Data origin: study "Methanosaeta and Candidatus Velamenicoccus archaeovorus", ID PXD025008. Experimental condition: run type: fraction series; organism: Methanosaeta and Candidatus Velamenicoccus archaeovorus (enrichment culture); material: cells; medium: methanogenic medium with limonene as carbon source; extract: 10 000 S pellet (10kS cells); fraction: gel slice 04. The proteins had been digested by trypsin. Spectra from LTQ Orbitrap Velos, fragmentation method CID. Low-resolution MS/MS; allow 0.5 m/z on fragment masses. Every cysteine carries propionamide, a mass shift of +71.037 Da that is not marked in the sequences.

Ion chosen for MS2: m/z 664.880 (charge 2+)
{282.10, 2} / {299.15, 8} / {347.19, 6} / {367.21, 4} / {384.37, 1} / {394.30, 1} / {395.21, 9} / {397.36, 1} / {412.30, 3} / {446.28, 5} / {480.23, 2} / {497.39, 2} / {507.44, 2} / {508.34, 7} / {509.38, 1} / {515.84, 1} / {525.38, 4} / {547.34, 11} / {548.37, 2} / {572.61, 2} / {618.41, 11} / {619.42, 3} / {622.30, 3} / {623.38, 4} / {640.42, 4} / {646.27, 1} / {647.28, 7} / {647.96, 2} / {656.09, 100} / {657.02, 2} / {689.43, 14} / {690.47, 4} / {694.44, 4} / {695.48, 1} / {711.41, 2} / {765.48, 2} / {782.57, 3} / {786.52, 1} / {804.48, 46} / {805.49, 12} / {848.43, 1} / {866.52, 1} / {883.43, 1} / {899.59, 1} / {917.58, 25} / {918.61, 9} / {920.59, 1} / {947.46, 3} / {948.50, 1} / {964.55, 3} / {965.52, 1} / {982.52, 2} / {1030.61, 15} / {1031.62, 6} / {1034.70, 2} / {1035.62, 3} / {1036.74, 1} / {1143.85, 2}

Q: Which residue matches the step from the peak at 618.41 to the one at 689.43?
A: A residue mass of 71.04, that of alanine (A), matches the observed gap of 71.02.

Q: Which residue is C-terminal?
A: That is arginine (R).

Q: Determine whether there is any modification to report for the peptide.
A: No reportable modification.

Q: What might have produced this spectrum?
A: QGLLLDAATVTAR (99%)

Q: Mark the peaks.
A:
| m/z | ion |
|---|---|
| 347.19 | y3 |
| 446.28 | y4 |
| 547.34 | y5 |
| 618.41 | y6 |
| 689.43 | y7 |
| 804.48 | y8 |
| 917.58 | y9 |
| 1030.61 | y10 |
| 299.15 | b3 |
| 412.30 | b4 |
| 525.38 | b5 |
| 640.42 | b6 |
| 711.41 | b7 |
| 782.57 | b8 |
| 395.21 | b4-NH3 |
| 508.34 | b5-NH3 |
| 622.30 | b6-H2O |
| 623.38 | b6-NH3 |
| 694.44 | b7-NH3 |
| 765.48 | b8-NH3 |
| 964.55 | b10-H2O |
| 656.09 | parent-H2O²⁺ |
| 509.38 | b5-NH3+i |
| 548.37 | y5+i |
| 619.42 | y6+i |
| 690.47 | y7+i |
| 695.48 | b7-NH3+i |
| 805.49 | y8+i |
| 918.61 | y9+i |
| 1031.62 | y10+i |